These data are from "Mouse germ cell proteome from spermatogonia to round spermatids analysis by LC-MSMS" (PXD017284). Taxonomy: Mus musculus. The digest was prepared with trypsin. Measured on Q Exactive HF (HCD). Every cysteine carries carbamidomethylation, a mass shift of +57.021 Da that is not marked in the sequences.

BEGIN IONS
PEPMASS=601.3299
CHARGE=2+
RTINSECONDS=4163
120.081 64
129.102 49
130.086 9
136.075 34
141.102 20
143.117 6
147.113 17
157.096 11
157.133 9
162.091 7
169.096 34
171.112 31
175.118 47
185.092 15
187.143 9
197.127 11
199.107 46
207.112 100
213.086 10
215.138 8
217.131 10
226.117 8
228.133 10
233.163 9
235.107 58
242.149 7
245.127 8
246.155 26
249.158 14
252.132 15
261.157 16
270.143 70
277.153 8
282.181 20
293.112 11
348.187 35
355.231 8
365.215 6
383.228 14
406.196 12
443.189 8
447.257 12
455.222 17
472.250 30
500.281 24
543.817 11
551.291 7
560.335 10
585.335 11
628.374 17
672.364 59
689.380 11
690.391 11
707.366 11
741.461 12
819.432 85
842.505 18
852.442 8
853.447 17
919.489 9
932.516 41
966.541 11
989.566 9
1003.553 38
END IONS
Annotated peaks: 120.081 F immonium, 141.102 PA-CO internal, 169.096 PA internal, 171.112 a2+, 175.118 y1+, 199.107 b2+, 207.112 FS-CO internal, 233.163 LF-CO internal, 235.107 FS internal, 242.149 a3+, 246.155 y2+, 252.132 b3-H2O+, 261.157 LF internal, 270.143 b3+, 282.181 PAL internal, 355.231 a4+, 365.215 b4-H2O+, 383.228 b4+, 455.222 y4-NH3+, 472.250 y4+, 585.335 y5+, 672.364 y6+, 819.432 y7+, 932.516 y8+, 1003.553 y9+
Proposed peptide: TPALFSLPEAR
Certainty: confident, 99%
Competing matches: n/a
PTMs: none; Chemical formula: C55H88N14O16; Calculated mass: 1200.6503 Da; Mass error: -4.2 ppm; Bonds covered: 8 of 10; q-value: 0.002; Source protein: THO complex subunit 1 (Thoc1, Q8R3N6); Organism: Mus musculus; Observed mass: 1200.645 Da